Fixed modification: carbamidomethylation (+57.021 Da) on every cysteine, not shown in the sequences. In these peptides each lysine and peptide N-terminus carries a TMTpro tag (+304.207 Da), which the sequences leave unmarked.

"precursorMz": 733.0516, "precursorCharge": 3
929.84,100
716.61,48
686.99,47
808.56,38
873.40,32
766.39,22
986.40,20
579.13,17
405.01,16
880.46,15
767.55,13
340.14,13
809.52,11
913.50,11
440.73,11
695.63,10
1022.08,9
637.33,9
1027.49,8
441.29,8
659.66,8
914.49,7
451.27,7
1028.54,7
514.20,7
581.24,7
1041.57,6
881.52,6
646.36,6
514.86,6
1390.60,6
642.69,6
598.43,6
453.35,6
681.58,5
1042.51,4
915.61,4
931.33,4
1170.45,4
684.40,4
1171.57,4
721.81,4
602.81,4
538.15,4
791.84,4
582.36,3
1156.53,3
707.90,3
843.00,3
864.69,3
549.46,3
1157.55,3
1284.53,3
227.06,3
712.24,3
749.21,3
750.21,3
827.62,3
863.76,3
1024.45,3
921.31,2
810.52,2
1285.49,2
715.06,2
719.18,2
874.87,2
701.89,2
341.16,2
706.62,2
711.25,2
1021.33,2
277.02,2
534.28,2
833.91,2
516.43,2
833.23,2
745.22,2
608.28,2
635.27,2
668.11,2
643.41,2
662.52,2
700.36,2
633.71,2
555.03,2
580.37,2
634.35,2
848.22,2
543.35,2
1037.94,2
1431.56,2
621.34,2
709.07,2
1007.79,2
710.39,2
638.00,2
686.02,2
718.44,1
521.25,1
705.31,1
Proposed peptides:
- AGTFQAFEQFGQQLLAH (0.99)
Elemental formula: C95[13C]7H150N24[15N]2O28; Theoretical neutral mass: 2196.1288 Da; Error: +1.9 ppm; Explained intensity: 57%; Cleavages seen: 10 of 16; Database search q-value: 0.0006; Organism: Mus musculus; Measured neutral mass: 2196.133 Da; Order not fixed by the main ion series: A1-T3, F4-A6, G11-Q12, A16-H17
Peak identities:
227.06,y2+
340.14,y3+
453.35,y4+
581.24,y5+
766.39,y7+
913.50,y8+
1041.57,y9+
534.28,b3+
880.46,b6+
440.73,b6++
1027.49,b7+
1156.53,b8+
579.13,b8++
716.61,b10++
808.56,b12++
873.40,b13++
929.84,b14++
986.40,b15++
1024.45,y9-NH3+
767.55,y7+ isotope
881.52,b6+ isotope
914.49,y8+ isotope
1028.54,b7+ isotope
1042.51,y9+ isotope
1157.55,b8+ isotope

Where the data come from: Sampled organism(s): Mus musculus. The sample: material: retina; mixed conditions: nine mouse strains at 4, 12 and 18 months, both sexes, plus pooled carrier channel. Cleavage enzyme: trypsin. MS2 spectra: CID, acquired on Orbitrap Eclipse. Fragment masses are of low resolution, good to about 0.5 m/z.